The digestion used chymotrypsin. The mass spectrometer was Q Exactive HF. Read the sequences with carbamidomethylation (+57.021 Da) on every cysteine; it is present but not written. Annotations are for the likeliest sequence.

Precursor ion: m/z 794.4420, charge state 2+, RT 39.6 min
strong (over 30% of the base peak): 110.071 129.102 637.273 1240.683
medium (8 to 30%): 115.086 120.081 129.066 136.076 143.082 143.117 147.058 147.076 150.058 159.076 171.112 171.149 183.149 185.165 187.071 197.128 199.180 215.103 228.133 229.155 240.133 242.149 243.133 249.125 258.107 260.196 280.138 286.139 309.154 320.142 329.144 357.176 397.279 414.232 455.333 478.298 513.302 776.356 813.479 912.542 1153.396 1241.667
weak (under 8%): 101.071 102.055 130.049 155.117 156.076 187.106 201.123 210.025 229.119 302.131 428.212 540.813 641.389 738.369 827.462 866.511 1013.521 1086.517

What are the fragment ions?
150.058 y1
249.125 y2
414.232 b4
513.302 b5
641.389 b6
813.479 b8
912.542 b9
1240.683 b13

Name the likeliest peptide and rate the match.
1. KVADVKTAVAAADVVM [firm]

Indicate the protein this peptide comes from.
Ketol-acid reductoisomerase (NADP(+)) (ilvC, Q9HVA2), residues 62 to 77.